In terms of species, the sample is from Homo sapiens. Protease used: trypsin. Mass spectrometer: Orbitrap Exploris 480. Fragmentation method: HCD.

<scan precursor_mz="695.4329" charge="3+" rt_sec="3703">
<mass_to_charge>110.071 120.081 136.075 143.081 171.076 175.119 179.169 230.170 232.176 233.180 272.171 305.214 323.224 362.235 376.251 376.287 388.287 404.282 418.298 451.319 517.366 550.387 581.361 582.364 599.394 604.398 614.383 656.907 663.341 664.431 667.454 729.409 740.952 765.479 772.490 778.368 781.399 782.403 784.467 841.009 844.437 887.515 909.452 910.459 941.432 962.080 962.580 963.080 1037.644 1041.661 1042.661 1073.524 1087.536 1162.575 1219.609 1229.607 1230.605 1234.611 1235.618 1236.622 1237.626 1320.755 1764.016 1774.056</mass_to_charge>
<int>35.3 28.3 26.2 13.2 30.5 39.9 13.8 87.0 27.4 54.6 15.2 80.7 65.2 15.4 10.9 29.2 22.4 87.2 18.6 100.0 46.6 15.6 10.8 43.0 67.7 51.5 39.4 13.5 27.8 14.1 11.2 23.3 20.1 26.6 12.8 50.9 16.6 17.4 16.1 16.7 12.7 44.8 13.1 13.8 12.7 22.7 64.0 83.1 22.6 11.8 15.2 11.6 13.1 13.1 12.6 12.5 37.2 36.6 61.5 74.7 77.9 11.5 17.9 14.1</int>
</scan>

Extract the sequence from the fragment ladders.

A precursor at m/z 695.4329 with charge 3+ means a neutral mass of 2083.277 Da.

y ladder (C-terminus first), start = water + proton (19.018):
y1 451.319: +432.301 = K(+304.21)
y2 550.387: +99.068 = V
y3 664.431: +114.044 = N
y4 765.479: +101.048 = T
From the end of the y ladder to the whole peptide (MH+): 1318.81 = unidentified residues

b ladder from the N-terminus, baseline proton = 1.007:
b1 404.282: +403.275 = V with the terminal +304.21
b2 517.366: +113.084 = L/I
b3 604.398: +87.032 = S
b5 772.490: +168.092 = maybe A + P; order not shown
b6 887.515: +115.025 = D

From b 887.515, y 765.479 and the neutral mass: 432.30 = K(+304.21)

Result: (tmtpro)-VLS<gap 168.092>DK(tmtpro)TNVK(tmtpro), incomplete where a mass is shown. L stands for leucine or isoleucine, which have the same mass.

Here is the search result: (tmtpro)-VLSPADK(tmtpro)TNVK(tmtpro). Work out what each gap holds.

Gap 168.092 -> PA (168.090)
Its calculated mass is 2083.282 Da, and the precursor gives 2083.277.

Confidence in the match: 0.99
Peak identities: 451.319 y1; 404.282 b1; 305.214 intact tag; 599.394 y5++; 604.398 b3; 517.366 b2; 887.515 b6; 376.287 a1; 765.479 y4; 740.952 y8++; 841.009 y10++; 784.467 y9++; 550.387 y2; 664.431 y3; 656.907 y6++; 772.490 b5